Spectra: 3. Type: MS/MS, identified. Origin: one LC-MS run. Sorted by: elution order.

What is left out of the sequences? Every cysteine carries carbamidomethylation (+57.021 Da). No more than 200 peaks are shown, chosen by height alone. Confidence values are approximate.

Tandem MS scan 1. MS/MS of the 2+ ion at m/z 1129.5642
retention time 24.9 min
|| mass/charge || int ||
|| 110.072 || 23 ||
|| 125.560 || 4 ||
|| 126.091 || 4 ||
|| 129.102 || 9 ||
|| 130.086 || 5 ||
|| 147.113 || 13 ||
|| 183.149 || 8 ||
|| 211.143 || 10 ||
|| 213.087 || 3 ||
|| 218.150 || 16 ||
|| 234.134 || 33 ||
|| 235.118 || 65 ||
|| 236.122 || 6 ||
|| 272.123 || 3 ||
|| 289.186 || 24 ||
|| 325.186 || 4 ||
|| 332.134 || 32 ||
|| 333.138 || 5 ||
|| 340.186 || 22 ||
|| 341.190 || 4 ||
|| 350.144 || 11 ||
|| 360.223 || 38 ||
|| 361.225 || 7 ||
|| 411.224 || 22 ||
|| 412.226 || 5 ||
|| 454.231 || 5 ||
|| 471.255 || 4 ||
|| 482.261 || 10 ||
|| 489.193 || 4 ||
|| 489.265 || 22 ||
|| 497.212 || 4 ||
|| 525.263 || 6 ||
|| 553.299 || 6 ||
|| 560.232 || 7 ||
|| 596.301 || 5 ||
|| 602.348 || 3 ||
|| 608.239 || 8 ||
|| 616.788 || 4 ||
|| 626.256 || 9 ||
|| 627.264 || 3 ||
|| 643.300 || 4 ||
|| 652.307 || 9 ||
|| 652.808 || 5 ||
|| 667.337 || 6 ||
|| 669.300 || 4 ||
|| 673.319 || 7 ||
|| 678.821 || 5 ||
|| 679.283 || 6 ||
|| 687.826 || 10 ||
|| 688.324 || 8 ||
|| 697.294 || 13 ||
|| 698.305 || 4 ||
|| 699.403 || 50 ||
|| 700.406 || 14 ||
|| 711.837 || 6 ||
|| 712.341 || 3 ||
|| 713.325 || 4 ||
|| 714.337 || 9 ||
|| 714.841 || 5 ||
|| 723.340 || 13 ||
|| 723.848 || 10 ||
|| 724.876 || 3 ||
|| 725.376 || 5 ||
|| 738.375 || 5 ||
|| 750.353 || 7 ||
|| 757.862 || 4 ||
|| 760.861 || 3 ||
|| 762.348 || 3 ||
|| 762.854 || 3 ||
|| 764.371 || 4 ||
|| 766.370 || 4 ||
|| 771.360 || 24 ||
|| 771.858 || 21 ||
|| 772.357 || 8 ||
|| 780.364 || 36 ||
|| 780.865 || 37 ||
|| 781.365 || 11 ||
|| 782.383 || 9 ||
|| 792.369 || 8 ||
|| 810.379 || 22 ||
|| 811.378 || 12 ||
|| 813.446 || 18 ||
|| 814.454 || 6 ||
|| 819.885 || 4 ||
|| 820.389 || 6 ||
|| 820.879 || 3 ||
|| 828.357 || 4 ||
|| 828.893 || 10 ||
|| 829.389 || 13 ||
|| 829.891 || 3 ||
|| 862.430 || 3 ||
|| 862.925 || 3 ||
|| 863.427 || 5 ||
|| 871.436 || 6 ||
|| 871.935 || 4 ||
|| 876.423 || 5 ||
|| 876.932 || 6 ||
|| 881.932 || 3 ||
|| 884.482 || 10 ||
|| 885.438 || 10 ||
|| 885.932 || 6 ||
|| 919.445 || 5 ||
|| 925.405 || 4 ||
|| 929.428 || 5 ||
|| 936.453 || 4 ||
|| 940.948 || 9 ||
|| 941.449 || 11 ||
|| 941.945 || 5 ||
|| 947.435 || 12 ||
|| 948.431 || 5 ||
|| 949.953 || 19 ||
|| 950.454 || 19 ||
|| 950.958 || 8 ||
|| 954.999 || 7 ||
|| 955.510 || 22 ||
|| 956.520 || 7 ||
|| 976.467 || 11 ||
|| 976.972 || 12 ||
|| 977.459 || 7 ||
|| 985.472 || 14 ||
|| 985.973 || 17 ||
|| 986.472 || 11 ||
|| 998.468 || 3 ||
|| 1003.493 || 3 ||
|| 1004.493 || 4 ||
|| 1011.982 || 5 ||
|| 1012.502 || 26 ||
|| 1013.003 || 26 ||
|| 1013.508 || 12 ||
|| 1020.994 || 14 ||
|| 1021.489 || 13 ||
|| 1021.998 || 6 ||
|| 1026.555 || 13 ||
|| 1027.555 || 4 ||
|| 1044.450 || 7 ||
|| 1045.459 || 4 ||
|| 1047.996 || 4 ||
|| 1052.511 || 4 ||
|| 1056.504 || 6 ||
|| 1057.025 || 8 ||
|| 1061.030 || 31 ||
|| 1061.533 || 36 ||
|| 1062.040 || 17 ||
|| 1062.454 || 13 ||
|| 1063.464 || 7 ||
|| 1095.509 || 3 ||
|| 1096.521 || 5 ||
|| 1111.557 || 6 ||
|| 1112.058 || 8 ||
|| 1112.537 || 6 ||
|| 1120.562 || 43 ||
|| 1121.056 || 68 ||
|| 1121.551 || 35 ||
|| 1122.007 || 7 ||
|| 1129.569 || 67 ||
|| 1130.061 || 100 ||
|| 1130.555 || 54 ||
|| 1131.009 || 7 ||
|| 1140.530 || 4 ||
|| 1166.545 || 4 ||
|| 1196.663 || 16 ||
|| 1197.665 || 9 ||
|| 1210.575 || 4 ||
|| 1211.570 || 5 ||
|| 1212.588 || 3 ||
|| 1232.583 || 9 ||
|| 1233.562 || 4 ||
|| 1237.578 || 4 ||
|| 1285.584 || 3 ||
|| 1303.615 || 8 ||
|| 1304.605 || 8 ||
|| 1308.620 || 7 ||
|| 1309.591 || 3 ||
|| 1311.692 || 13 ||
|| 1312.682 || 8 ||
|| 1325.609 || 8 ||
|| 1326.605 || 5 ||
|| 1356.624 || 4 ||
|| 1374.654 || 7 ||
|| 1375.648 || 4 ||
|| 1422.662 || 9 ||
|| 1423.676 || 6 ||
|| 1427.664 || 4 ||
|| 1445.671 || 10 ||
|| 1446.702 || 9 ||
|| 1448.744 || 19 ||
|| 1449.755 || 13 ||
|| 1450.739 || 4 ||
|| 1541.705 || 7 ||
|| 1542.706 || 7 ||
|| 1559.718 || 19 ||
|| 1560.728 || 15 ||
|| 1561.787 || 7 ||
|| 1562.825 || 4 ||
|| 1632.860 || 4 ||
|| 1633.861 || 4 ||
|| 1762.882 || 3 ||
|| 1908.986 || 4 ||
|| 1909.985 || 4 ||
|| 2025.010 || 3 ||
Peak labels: imm(H) (110.072), imm(K(ac)-NH3) (126.091), y1-H2O (129.102), y1-NH3 (130.086), y1 (147.113), int. PL-CO (183.149), int. PL (211.143), int. PD (213.087), y2 (218.150), b2 (235.118), b2 iso1 (236.122), int. EAA (272.123), y3 (289.186), int. NPL (325.186), b3-H2O (332.134), b3-H2O iso1 (333.138), int. PLE (340.186), int. PLE iso1 (341.190), b3 (350.144), y4 (360.223), y4 iso1 (361.225), int. PLEA (411.224), int. PLEA iso1 (412.226), int. NPLE (454.231), y5-H2O (471.255), int. PLEAA (482.261), int. PDFE (489.193), y5 (489.265), b4 (497.212), int. PLEAAA (553.299), int. PDFEA (560.232), y6 (602.348), b5-H2O (608.239), b10++ (616.788), b5 (626.256), b5 iso1 (627.264), b11-H2O++ (643.300), b11++ (652.307), b11++ iso1 (652.808), a6 (669.300), int. PDFEAL (673.319), b12-H2O++ (678.821), b6-H2O (679.283), b12++ (687.826), b12++ iso1 (688.324), b6 (697.294), y7 (699.403), y7 iso1 (700.406), b13-H2O++ (714.337), b13-H2O++ iso1 (714.841), b13++ (723.340), b13++ iso1 (723.848), y14++ (724.876), y14++ iso1 (725.376), b14-H2O++ (771.360), b14-H2O++ iso1 (771.858), b14-H2O++ iso2 (772.357), b14++ (780.364), b14++ iso1 (780.865), b14++ iso2 (781.365), a7 (782.383), b7-H2O (792.369), b7 (810.379), b7 iso1 (811.378), y8 (813.446), y8 iso1 (814.454), b15-H2O++ (819.885), b15-NH3++ (820.389), b15++ (828.893), b15++ iso1 (829.389), b15++ iso2 (829.891), b16-H2O++ (876.423), b16-NH3++ (876.932), y9 (884.482), b16++ (885.438), b16++ iso1 (885.932), a8 (919.445), b8-H2O (929.428), b17-H2O++ (940.948), b17-H2O++ iso1 (941.449), b17-H2O++ iso2 (941.945), b8 (947.435), b8 iso1 (948.431), b17++ (949.953), b17++ iso1 (950.454), b17++ iso2 (950.958), y18++ (954.999), y10 (955.510), y10 iso1 (956.520), b18-H2O++ (976.467), b18-H2O++ iso1 (976.972), b18++ (985.472), b18++ iso1 (985.973), b18++ iso2 (986.472), y19-H2O++ (1003.493), b19-H2O++ (1011.982), y19++ (1012.502), y19++ iso1 (1013.003), y19++ iso2 (1013.508), b19++ (1020.994), b19++ iso1 (1021.489), b19++ iso2 (1021.998), y11 (1026.555), y11 iso1 (1027.555), b9-H2O (1044.450), b9-H2O iso1 (1045.459), b20-NH3++ (1047.996), y20-NH3++ (1052.511), b20++ (1056.504), y20++ (1061.030), y20++ iso1 (1061.533), y20++ iso2 (1062.040), b9 (1062.454), b9 iso1 (1063.464), precursor-H2O++ (1120.562), precursor-NH3++ (1121.056), precursor-NH3++ iso1 (1121.551), precursor++ (1129.569), precursor++ iso1 (1130.061), precursor++ iso2 (1130.555), y12 (1196.663), y12 iso1 (1197.665), b10 (1232.583), b11-H2O (1285.584), b11 (1303.615), y13 (1311.692), b12-H2O (1356.624), b12 (1374.654), b12 iso1 (1375.648), b13-H2O (1427.664), b13 (1445.671), y14 (1448.744), y14 iso1 (1449.755), b14-H2O (1541.705), b14-H2O iso1 (1542.706), b14 (1559.718), b14 iso1 (1560.728), y16 (1632.860), y16 iso1 (1633.861), y18 (1908.986), y18 iso1 (1909.985)
Best candidate: HPDFEALHDK(+42.01)AAANPLEAAAK - 99%
Chemical formula: C100H152N28O32; Backbone bonds with an ion: 20 of 20; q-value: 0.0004; Protein: Succinate--CoA ligase [ADP-forming] subunit beta 1 (sucC1, Q9KY56); Measured neutral mass: 2257.114 Da

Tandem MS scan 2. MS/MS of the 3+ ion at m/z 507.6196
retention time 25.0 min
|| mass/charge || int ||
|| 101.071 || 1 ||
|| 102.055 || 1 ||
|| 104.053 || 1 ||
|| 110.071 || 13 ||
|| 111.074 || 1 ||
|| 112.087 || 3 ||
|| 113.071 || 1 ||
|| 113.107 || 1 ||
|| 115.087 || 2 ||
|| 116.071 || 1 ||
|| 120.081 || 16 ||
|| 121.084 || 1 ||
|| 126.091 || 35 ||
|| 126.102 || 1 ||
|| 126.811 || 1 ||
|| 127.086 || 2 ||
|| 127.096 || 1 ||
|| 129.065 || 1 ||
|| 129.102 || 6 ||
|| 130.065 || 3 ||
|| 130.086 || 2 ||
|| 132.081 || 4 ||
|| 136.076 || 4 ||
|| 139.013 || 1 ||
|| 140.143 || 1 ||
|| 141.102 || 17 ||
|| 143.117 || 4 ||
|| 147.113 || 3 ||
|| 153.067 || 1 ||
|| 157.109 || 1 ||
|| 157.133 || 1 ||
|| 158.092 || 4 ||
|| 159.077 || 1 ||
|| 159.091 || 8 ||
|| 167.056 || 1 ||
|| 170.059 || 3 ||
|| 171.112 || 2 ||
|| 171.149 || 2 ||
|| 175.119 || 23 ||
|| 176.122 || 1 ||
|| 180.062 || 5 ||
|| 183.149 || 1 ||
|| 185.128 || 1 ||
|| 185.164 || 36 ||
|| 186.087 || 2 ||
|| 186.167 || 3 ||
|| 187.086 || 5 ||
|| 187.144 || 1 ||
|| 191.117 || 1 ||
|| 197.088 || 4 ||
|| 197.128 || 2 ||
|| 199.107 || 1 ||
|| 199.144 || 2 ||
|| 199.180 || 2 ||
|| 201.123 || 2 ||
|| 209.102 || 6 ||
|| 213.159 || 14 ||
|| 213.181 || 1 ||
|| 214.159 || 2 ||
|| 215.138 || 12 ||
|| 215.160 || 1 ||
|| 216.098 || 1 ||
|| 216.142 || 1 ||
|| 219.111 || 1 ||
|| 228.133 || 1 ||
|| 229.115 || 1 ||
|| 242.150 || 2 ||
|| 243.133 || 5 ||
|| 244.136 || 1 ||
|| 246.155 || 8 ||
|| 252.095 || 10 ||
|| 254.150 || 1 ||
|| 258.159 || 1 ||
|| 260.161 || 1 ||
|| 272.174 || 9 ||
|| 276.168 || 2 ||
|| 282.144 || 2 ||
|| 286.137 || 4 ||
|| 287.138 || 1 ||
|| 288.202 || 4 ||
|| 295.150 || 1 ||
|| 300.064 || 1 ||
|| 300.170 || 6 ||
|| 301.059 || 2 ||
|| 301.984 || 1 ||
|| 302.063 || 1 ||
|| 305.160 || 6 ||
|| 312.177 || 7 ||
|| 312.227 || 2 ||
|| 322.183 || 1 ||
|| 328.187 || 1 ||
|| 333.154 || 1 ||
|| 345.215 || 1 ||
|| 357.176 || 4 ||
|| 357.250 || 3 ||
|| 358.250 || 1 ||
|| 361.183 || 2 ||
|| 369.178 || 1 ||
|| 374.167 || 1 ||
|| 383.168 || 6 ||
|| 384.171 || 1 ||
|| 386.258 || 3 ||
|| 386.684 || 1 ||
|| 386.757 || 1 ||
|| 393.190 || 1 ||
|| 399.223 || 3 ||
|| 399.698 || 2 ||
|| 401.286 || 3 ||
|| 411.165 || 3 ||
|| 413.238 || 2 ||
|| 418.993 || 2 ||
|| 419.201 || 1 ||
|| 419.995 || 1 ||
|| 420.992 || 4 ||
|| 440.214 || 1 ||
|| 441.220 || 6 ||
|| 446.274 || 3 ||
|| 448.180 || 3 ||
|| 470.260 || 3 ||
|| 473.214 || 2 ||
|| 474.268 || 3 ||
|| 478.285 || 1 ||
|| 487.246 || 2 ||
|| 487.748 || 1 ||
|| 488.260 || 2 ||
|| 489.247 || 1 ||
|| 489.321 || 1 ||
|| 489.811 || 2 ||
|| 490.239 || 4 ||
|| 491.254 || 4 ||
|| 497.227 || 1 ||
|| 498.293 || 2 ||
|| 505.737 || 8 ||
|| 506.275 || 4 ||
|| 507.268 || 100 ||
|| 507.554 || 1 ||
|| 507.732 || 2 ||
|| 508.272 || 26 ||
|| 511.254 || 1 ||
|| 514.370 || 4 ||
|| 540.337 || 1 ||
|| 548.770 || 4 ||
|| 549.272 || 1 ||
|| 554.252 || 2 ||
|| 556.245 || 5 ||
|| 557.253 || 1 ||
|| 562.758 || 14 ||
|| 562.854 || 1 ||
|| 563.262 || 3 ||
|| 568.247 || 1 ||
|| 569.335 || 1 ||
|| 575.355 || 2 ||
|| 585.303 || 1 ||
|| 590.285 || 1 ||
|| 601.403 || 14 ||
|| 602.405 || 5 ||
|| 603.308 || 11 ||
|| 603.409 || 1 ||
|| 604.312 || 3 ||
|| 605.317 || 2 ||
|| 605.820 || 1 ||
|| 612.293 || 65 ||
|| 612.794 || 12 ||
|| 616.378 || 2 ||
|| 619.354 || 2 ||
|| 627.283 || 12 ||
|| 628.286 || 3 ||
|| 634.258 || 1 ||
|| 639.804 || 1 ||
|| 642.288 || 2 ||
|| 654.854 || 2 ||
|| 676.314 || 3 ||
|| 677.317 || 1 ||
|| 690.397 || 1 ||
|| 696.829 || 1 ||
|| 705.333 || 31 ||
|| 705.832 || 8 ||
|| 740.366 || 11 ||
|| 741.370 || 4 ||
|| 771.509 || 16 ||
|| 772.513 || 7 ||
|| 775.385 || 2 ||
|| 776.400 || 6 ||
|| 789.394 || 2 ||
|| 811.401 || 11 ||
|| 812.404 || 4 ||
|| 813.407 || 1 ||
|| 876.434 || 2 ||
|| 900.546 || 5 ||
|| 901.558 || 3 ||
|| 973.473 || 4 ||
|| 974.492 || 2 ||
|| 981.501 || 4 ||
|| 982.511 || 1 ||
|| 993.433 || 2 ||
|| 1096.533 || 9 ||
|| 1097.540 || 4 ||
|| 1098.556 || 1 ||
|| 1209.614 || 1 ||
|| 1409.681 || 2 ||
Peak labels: imm(E) (102.055), imm(H) (110.071), imm(H) iso1 (111.074), imm(R-NH3) (112.087), imm(K(ac)-NH3) (126.091), imm(K(ac)) (143.117), y1-H2O (157.109), y1-NH3 (158.092), y1 (175.119), y1 iso1 (176.122), a2 (185.164), a2 iso1 (186.167), b2 (213.159), y2-NH3 (295.150), y2 (312.177), b3 (312.227), int. VID (328.187), int. DK(+42.01)A (357.176), int. IDK(+42.01) (399.223), y3 (441.220), int. IDK(+42.01)A (470.260), y8++ (491.254), int. VIDK(+42.01) (498.293), b5 (540.337), y9++ (548.770), y9++ iso1 (549.272), y4 (556.245), y4 iso1 (557.253), y5 (627.283), y5 iso1 (628.286), y6 (740.366), y6 iso1 (741.370), y7 (811.401), y7 iso1 (812.404), y7 iso2 (813.407), y8 (981.501), y8 iso1 (982.511), y9 (1096.533), y9 iso1 (1097.540), y10 (1209.614)
Best candidate: LVVIDK(+42.01)ALADEHR - 99%
Chemical formula: C67H113N19O21; Backbone bonds with an ion: 11 of 12; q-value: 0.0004; Protein: ATPase PglY (pglY, O86682); Measured neutral mass: 1519.837 Da

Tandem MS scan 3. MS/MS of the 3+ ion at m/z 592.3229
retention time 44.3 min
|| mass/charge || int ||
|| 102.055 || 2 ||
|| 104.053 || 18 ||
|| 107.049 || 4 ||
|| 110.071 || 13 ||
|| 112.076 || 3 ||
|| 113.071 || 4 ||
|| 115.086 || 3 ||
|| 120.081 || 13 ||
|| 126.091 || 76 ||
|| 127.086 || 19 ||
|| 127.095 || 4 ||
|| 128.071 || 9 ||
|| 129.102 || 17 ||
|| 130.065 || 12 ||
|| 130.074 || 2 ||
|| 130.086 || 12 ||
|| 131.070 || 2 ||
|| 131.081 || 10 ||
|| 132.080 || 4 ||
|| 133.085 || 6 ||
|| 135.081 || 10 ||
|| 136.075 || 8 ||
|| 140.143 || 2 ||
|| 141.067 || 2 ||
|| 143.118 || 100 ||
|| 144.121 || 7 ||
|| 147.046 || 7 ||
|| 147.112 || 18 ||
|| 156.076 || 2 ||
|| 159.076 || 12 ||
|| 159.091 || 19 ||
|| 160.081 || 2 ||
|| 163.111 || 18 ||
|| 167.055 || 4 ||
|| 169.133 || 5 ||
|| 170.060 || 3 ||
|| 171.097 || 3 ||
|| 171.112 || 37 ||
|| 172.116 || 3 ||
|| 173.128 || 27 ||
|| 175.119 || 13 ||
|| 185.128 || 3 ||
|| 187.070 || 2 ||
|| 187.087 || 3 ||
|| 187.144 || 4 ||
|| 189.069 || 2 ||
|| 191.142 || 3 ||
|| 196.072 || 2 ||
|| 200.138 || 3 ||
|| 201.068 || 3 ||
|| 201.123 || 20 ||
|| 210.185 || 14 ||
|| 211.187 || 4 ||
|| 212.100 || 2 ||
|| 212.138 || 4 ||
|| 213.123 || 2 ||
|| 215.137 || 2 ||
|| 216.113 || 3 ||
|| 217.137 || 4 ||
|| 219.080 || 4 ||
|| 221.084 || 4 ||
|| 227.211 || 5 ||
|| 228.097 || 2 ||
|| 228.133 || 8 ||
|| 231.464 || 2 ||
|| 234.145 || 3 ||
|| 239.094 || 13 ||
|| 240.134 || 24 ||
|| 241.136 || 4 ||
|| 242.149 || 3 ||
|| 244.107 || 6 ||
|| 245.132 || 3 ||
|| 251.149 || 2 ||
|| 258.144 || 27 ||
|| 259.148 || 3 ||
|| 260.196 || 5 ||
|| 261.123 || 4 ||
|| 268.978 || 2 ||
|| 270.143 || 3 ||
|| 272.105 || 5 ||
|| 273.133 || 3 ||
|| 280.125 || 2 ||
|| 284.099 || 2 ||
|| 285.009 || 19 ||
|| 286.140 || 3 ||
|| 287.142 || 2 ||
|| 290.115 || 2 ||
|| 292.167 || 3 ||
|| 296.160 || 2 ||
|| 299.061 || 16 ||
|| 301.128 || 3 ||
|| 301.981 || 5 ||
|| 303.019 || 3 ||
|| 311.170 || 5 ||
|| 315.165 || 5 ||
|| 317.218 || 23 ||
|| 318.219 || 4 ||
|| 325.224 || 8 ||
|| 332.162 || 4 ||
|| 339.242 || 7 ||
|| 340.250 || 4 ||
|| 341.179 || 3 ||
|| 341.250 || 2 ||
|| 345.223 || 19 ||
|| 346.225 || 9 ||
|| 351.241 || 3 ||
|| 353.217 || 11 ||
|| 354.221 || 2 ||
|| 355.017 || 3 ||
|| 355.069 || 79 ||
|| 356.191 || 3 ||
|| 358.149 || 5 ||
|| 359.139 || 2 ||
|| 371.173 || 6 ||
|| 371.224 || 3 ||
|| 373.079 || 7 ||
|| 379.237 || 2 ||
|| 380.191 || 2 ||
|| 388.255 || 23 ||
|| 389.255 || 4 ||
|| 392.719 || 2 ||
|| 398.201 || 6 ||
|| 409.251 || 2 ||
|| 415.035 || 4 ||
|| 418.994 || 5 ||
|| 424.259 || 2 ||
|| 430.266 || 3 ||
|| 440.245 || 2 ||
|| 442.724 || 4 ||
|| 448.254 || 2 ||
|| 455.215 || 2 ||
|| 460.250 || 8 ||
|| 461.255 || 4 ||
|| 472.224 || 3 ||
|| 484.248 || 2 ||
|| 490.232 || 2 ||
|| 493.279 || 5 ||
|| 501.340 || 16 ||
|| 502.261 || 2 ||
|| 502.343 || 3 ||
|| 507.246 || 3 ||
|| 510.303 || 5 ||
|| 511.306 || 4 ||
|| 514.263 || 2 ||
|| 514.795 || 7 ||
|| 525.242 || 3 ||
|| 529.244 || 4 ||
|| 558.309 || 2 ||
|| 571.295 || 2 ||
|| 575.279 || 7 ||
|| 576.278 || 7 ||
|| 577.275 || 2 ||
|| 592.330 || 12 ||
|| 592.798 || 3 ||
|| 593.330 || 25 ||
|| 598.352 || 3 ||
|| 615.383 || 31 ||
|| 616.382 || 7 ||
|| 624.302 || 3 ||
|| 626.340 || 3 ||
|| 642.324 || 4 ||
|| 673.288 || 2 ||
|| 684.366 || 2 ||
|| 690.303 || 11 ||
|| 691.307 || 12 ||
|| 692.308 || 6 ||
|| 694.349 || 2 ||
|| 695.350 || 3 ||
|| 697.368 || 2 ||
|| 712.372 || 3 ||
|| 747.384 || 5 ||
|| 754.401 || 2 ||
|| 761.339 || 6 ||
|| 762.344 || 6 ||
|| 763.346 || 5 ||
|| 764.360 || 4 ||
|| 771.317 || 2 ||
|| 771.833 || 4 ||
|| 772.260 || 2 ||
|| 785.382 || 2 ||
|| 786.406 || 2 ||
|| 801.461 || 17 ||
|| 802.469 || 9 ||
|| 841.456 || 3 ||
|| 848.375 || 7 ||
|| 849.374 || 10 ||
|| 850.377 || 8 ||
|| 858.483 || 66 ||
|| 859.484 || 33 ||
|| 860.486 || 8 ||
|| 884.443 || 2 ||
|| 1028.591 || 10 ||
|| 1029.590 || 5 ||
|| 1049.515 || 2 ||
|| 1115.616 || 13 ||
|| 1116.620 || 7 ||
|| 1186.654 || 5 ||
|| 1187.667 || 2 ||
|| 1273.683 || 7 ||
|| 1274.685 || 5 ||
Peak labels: imm(M) (104.053), imm(K(ac)-NH3) (126.091), imm(K(ac)-NH3) iso1 (127.095), y1-H2O (129.102), y1-NH3 (130.086), int. SA-CO (131.081), int. SA-H2O (141.067), a2 (143.118), a2 iso1 (144.121), y1 (147.112), int. SA (159.076), imm(W) (159.091), int. SA iso1 (160.081), b2 (171.112), b2 iso1 (172.116), int. LS-CO (173.128), int. LA (185.128), int. K(+42.01)G-CO (200.138), int. MS-H2O (201.068), int. LS (201.123), int. GW-CO (216.113), int. LM-CO (217.137), int. MS (219.080), int. K(+42.01)G (228.133), b3-H2O (240.134), b3-H2O iso1 (241.136), int. LAG (242.149), int. GW (244.107), int. LM (245.132), b3 (258.144), b3 iso1 (259.148), y2 (260.196), int. MSA-H2O (272.105), int. WN-CO (273.133), int. MSA (290.115), int. WN (301.128), int. SK(+42.01)G (315.165), y3 (317.218), y3 iso1 (318.219), int. SLM (332.162), b4-H2O (353.217), b4-H2O iso1 (354.221), int. NLAG (356.191), int. GWN (358.149), b4 (371.224), y4 (388.255), y4 iso1 (389.255), y7-NH3++ (392.719), y5 (501.340), y5 iso1 (502.343), y9++ (514.795), y10++ (558.309), b6-H2O (571.295), y6-NH3 (598.352), y6 (615.383), y6 iso1 (616.382), b7-H2O (642.324), b13++ (694.349), y7 (801.461), y7 iso1 (802.469), y8-NH3 (841.456), y8 (858.483), y8 iso1 (859.484), y8 iso2 (860.486), y9 (1028.591), y9 iso1 (1029.590), y10 (1115.616), y10 iso1 (1116.620), y11 (1186.654), y11 iso1 (1187.667), y12 (1273.683), y12 iso1 (1274.685)
Best candidate: GLSLMSASK(+42.01)GWNLAGLK - 99%
Chemical formula: C79H131N21O23S; Backbone bonds with an ion: 15 of 16; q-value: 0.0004; Protein: cysteine-S-conjugate beta-lyase (SCO0731, Q9EWU0); Measured neutral mass: 1773.947 Da

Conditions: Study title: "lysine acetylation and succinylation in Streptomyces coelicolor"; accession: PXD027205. The sample material stems from Streptomyces coelicolor. The study maps lysine acetylation and succinylation in Streptomyces coelicolor and tests how deleting the sirtuin-type deacylases CobB1 and CobB2 changes them. Wild type was profiled for the acetylome, and wild type, ∆SccobB1 and ∆SccobB2 were quantified in three biological replicates after antibody enrichment of acetylated or succinylated peptides. Mycelium from TSB with 50 mM glucose was lysed in urea buffer with deacetylase inhibitors, TCA-precipitated and trypsin-digested. Acetyl- or succinyl-lysine peptides were enriched with antibody beads and run by nanoLC-MS/MS, data-dependent top 20, on a Q Exactive Orbitrap. Experimental condition: strain: M145; material: mycelium cells; medium: TSB with 50 mM glucose; time: log phase, 2 days. Digestion enzyme: trypsin. Peptides were fragmented with HCD and the spectra were recorded on Q Exactive HF-X.